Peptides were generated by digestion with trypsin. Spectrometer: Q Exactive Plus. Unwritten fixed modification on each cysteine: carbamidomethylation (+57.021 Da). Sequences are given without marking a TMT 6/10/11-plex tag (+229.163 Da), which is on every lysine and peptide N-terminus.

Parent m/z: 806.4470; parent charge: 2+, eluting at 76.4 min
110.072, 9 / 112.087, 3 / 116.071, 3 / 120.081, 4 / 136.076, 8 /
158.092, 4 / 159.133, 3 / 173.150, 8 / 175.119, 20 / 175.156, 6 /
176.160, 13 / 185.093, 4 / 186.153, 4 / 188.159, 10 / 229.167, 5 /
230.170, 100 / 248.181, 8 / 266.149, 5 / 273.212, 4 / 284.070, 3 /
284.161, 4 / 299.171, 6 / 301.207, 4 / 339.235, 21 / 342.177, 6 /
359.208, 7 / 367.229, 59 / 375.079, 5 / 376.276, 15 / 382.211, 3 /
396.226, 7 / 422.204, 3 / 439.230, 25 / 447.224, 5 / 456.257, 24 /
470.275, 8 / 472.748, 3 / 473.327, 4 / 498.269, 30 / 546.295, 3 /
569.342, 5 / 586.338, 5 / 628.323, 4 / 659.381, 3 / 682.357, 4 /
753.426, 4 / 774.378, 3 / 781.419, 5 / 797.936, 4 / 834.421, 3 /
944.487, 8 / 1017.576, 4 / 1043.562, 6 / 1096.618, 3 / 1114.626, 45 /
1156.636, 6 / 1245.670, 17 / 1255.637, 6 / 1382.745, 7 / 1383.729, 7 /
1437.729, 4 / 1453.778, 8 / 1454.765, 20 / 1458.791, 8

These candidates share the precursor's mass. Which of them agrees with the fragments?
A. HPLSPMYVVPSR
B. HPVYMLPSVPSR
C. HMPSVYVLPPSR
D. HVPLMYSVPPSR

C, namely HMPSVYVLPPSR. b and y ions matched: 4 for A, 4 for B, 15 for C and 6 for D.

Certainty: very strong, 99%
Ions assigned:
imm(H) 110.07
imm(R-NH3) 112.09
imm(Y) 136.08
y1-NH3+ 158.09
y1+ 175.12
int(PS) 185.09
intact tag 230.17
int(PSV-H2O) 266.15
int(PSV) 284.16
a1+ 339.24
y3-NH3+ 342.18
y3+ 359.21
b1+ 367.23
y4-NH3+ 439.23
int(PSVY) 447.22
y4+ 456.26
a2+ 470.28
b6++ 472.75
b2+ 498.27
int(PSVYV) 546.30
y5+ 569.34
int(PSVYVL) 659.38
b4+ 682.36
a5+ 753.43
b5+ 781.42
precursor-NH3++ 797.94
b6+ 944.49
y9+ 1017.58
b7+ 1043.56
y10-H2O+ 1096.62
y10+ 1114.63
b8+ 1156.64
y11+ 1245.67